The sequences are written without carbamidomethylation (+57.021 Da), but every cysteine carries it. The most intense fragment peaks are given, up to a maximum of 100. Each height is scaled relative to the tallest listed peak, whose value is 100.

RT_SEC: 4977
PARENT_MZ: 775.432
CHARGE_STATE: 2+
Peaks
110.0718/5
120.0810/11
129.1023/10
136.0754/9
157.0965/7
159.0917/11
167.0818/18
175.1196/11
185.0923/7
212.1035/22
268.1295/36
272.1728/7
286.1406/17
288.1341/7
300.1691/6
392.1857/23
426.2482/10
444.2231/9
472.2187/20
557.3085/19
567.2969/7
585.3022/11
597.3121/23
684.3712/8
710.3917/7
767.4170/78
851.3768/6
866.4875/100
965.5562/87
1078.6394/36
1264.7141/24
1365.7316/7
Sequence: PSTWLVVGLGNPGPR
ID confidence: 90%
Other contenders: n/a
Elemental formula: C71H112N20O19
Matched intensity: 89%
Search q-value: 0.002
Stretches of unproven order: P1-S2, G10-N11, P12-G13
Interpreted peaks: a2 = 157.10, immonium W = 159.09, b2-18 = 167.08, y1 = 175.12, b2 = 185.09, internal NP = 212.10, b3-18 = 268.13, y2 = 272.17, b3 = 286.14, internal TW = 288.13, internal WL = 300.17, y4 = 426.25, a4 = 444.22, b4 = 472.22, a5 = 557.31, b5-18 = 567.30, b5 = 585.30, y6 = 597.31, b6 = 684.37, y7 = 710.39, y8 = 767.42, y9 = 866.49, y10 = 965.56, y11 = 1078.64, y12 = 1264.71

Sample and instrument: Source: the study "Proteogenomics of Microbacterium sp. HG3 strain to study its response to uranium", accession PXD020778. Source species: Microbacterium sp. Conditions of this sample: strain: HG3. Enzymatic digestion was performed using trypsin. Mass spectrometer: Q Exactive HF.